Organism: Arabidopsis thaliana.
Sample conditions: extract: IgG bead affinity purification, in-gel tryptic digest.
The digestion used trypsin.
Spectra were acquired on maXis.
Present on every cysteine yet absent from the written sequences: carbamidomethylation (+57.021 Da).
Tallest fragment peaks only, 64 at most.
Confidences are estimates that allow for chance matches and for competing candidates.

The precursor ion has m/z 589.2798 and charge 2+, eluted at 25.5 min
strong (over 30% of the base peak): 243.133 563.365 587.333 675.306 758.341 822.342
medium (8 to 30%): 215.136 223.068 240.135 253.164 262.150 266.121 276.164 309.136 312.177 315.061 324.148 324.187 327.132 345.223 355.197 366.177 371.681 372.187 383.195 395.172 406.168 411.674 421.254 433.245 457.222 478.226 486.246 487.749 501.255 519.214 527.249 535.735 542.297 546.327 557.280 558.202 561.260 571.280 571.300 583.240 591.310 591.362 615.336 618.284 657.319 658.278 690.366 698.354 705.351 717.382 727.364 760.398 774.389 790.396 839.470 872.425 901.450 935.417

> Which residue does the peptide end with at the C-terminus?
Arginine, written R.

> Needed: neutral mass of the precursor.
Neutral mass = 2 × (m/z − 1.00728) = 1176.545 Da.

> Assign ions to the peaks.
262.15,y2
561.26,y5
618.28,y6
675.31,y7
822.34,y8
411.67,y8²⁺
935.42,y9
243.13,b2
658.28,y7-NH3
758.34,y8-CH4SO
215.14,a2
557.28,prec-CH4SO²⁺

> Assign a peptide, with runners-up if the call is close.
IEIM[Oxidation]GGPSDSR
Reliability: very high